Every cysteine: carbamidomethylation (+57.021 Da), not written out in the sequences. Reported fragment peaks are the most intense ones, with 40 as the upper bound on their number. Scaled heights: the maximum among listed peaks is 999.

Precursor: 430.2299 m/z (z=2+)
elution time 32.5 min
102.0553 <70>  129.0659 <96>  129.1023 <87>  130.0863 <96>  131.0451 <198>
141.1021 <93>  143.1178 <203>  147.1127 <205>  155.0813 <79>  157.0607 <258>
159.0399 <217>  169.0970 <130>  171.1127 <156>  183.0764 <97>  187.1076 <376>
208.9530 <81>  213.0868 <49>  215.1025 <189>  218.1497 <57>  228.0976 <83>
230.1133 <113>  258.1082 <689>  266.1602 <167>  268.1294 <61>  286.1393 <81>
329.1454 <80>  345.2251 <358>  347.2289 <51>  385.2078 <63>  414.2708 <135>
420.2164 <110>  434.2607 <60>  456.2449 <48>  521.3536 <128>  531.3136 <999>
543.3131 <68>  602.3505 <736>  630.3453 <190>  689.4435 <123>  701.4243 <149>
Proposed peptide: [Carbamyl]-DVAPSTVK (secure)
Modifications: carbamylation on the N-terminus
Formula: C36H62N10O14
Error: +0.6 ppm
Matched intensity: 64%
Backbone bonds with an ion: 6 of 7
Source protein: Microtubule-associated protein 4 (MAP4, P27816)
Location: 491-498
Organism: Homo sapiens
Observed mass: 858.445 Da
Order not fixed by the main ion series: T6-V7
Interpreted peaks: y1 +K at 147.1127; y3 +TV at 347.2289; y4 +S at 434.2607; y5 +P at 531.3136; y5 2+ at 266.1602; y6 +A at 602.3505; y7 +V at 701.4243; b1 +[Carbamyl]-D at 159.0399; b2 +V at 258.1082; b3 +A at 329.1454; y1-H2O at 129.1023; y1-NH3 at 130.0863; a1 at 131.0451; a2 at 230.1133; AP-CO internal at 141.1021; VA-CO internal at 143.1178; AP internal at 169.0970; VA internal at 171.1127; PST-H2O internal at 268.1294; PST internal at 286.1393; PSTV internal at 385.2078

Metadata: The analysed material came from Homo sapiens. Digestion: trypsin. Dissociation method: HCD.